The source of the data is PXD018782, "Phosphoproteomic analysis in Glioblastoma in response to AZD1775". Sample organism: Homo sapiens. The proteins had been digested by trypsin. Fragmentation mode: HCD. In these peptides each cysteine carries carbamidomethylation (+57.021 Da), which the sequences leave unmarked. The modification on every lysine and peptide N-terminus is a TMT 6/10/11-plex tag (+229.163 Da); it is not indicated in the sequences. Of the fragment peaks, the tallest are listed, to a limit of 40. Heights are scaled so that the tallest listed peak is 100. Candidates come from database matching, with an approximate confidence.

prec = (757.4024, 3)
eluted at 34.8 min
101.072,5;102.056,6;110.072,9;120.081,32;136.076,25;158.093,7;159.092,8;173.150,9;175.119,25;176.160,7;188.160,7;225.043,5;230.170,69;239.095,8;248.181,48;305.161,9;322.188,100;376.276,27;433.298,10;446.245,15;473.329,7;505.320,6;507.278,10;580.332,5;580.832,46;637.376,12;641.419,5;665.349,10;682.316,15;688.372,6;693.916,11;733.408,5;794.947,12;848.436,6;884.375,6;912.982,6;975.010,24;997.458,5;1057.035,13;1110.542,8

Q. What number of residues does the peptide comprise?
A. The peptide has 16 residues.

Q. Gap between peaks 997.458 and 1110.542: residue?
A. Measured gap 113.084 versus residue mass 113.084: a match to leucine or isoleucine (L/I).

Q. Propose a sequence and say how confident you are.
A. TDLEKDIISDTSGDFR - firm, 99%

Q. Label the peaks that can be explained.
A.
m/z 102.056: imm. E
m/z 120.081: imm. F
m/z 158.093: y1-NH3
m/z 175.119: y1
m/z 230.170: cleaved tag
m/z 305.161: y2-NH3
m/z 322.188: y2
m/z 446.245: b2
m/z 580.832: b6 2+
m/z 637.376: b7 2+
m/z 682.316: y6
m/z 688.372: b4
m/z 693.916: b8 2+
m/z 794.947: b10 2+
m/z 884.375: y8
m/z 912.982: y14 2+
m/z 975.010: b14 2+
m/z 997.458: y9
m/z 1110.542: y10

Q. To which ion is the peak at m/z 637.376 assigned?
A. The m/z 637.376 peak is b7 2+, meaning the first 7 residues (TDLEKDI), charge 2+.

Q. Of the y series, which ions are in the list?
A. y1, y2, y6, y8, y9, y10 and y14.

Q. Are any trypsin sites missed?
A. 1, after K5.

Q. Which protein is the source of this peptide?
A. Annexin A2 (ANXA2, P07355), residues 153 to 168 (not unique: other genes encoding it, 1).